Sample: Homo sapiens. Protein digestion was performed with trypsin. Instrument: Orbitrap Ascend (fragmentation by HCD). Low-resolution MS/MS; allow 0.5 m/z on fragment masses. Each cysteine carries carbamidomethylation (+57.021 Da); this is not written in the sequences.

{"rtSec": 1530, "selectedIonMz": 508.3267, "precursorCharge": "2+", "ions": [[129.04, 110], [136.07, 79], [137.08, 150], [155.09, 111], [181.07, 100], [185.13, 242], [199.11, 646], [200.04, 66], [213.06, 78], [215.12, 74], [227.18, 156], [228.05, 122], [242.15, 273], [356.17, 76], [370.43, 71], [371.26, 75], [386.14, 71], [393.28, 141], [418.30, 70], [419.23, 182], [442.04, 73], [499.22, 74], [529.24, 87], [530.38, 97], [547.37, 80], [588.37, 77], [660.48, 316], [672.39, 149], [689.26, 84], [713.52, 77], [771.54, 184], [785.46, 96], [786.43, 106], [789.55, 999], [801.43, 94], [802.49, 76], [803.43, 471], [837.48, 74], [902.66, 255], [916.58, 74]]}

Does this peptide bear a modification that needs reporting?
Yes, the peptide has a heavy SILAC label on K8 and a heavy SILAC label on K9.

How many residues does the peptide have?
9 residues.

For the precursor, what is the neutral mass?
A neutral mass of 1014.639 Da follows from (m/z − 1.00728) × 2.

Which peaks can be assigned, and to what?
789.55 (y7), 199.11 (a2), 660.48 (y6), 902.66 (y8), 771.54 (y7-H2O), 419.23 (y4), 227.18 (b2), 137.08 (y1-H2O), 155.09 (y1), 530.38 (y5-NH3), 547.37 (y5), 356.17 (b3)

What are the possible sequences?
LIELQAGK(+8)K(+8)
Estimated probability: 99%
Close rivals: none

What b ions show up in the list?
b2 and b3.

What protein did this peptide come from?
Glucosidase 2 subunit beta (PRKCSH, P14314), residues 159 to 167.

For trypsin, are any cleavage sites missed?
None were missed.

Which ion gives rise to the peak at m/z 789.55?
m/z 789.55 is due to y7, that is, the last 7 residues (ELQAGKK), charge 1+.